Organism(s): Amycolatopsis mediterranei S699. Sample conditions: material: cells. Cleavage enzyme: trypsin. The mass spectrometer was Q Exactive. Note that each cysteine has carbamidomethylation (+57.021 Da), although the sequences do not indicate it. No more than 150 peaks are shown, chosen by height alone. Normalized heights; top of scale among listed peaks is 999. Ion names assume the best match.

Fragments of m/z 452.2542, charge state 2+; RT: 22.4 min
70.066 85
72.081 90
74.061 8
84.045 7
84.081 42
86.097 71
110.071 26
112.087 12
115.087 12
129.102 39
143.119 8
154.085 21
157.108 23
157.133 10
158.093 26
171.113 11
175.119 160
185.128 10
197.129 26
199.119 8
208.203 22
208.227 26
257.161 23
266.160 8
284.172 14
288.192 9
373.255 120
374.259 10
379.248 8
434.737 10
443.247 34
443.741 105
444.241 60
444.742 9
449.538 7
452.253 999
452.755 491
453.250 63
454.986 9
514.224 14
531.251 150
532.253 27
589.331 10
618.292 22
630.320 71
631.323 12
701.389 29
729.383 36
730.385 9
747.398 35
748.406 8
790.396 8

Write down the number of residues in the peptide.
Residue count: 8.

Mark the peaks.
175.12: y1 +R; 373.26: y3 +VV; 589.33: y5 +TD; 747.40: y7 +SA; 531.25: b5; 630.32: b6 +V; 729.38: b7 +V; 157.11: y1-H2O; 158.09: y1-NH3; 257.16: y2-NH3; 514.22: b5-NH3; 701.39: a7; 443.25: prec-H2O²⁺; 443.74: prec-NH3²⁺; 452.25: prec²⁺; 72.08: imm. V; 74.06: imm. T; 112.09: imm. R-NH3; 374.26: y3 iso1; 444.24: prec-NH3²⁺ iso1; 444.74: prec-NH3²⁺ iso2; 452.76: prec²⁺ iso1; 532.25: b5 iso1; 631.32: b6 iso1; 730.39: b7 iso1; 748.41: y7 iso1

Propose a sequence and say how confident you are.
RSATDVVR, probability 0.99

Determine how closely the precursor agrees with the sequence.
Expected m/z 452.2540; deviation +0.5 ppm.

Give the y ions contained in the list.
y1, y3, y5 and y7.